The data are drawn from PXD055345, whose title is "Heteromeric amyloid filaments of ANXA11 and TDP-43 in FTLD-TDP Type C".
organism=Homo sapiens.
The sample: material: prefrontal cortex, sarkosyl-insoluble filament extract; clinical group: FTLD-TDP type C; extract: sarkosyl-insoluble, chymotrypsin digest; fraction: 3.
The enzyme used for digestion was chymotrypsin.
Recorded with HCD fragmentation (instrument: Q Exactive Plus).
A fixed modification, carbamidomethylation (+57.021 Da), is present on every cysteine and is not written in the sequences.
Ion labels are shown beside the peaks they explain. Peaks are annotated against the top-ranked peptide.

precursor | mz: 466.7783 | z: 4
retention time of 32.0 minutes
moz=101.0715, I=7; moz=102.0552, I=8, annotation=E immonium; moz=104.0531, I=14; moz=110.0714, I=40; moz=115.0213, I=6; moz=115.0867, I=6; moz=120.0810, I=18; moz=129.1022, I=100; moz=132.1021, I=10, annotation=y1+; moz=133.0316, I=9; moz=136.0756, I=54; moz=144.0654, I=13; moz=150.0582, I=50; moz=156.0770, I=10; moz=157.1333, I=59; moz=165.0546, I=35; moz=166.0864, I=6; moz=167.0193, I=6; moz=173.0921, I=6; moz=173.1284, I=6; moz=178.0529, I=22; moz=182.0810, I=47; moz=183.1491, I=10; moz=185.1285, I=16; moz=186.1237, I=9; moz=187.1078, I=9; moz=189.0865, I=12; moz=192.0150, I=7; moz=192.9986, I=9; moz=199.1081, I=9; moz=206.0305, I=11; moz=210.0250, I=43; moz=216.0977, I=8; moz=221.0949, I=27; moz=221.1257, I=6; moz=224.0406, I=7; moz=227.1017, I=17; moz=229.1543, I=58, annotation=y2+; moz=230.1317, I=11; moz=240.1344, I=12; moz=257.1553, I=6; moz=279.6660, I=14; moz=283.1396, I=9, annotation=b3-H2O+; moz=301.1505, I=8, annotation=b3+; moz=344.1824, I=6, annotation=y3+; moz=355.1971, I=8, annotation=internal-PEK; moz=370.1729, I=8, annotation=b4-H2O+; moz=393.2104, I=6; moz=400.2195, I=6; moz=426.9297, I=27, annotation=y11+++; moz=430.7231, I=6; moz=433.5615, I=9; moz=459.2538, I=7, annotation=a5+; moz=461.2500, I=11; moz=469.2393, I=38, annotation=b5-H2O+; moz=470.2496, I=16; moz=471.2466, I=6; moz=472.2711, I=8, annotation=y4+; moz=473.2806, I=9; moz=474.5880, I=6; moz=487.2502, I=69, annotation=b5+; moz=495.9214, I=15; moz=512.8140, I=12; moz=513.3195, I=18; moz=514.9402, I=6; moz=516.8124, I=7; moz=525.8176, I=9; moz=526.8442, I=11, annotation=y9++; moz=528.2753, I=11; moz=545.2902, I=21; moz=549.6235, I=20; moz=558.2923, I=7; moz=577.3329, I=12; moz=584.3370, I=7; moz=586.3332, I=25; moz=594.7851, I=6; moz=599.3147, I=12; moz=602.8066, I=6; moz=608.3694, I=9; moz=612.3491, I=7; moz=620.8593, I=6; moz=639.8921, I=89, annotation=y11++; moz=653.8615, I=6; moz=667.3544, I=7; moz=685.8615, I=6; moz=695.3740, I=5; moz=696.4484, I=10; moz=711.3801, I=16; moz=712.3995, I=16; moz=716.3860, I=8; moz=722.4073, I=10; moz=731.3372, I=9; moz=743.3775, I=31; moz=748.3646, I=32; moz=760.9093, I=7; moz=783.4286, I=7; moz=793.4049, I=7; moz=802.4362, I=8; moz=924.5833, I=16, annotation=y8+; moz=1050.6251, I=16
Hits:
#1 DGKSVVPEKPKKVKDPL - 0.99
Mods: none; Precursor mass error: +0.6 ppm; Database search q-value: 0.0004; Protein: Gamma-aminobutyric acid receptor subunit alpha-1 (GABRA1, P14867); Position in protein: 345-361; Organism: Homo sapiens; Neutral mass: 1863.084 Da; Order taken from the database: D1-K3, S4-V5, P7-E8, P10-V13